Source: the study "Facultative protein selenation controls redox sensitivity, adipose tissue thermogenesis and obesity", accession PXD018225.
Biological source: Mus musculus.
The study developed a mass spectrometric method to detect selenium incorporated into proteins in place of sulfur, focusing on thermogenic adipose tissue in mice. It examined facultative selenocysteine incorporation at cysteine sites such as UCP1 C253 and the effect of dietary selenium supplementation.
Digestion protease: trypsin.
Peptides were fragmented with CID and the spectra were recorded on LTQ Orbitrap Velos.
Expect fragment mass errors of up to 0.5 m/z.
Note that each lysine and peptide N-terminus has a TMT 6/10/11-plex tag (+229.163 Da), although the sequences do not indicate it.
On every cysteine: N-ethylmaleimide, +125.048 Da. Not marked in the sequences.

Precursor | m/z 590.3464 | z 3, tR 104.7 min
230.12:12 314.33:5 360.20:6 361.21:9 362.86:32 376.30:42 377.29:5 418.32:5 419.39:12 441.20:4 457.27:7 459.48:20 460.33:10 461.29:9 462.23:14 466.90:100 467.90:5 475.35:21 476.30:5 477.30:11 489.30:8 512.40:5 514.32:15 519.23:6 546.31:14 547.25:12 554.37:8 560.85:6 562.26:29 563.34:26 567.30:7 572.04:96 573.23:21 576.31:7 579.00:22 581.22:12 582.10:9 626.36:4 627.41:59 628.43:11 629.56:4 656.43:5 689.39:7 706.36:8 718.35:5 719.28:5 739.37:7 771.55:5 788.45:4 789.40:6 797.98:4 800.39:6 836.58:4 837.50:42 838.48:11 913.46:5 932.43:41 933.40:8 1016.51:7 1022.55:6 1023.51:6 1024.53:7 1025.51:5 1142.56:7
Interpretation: GVQIPLPEGIN[Deamidated]FVR
Confidence: 85%
Elemental formula: C79[13C]4H134N19[15N]O22
Monoisotopic mass: 1768.0086 Da
Error: +4.9 ppm
Bonds covered: 7 of 13
Protein: Phospholipid transfer protein (Pltp, P55065)
Position in protein: 433-446
Protein's organism: Mus musculus
Observed mass: 1768.017 Da
Order not shown by the fragments: G1-Q3, E8-G9, I10-V13
Ion assignments: 362.86 [b5^2], 418.32 [y7^2], 419.39 [b6^2], 466.90 [y8^2], 514.32 [b3], 519.23 [y4-NH3], 560.85 [b9^2], 572.04 [y10^2], 627.41 [b4], 689.39 [y6-NH3], 797.98 [b13^2], 837.50 [b6], 838.48 [b6 iso1], 932.43 [y8], 933.40 [y8 iso1], 1142.56 [y10]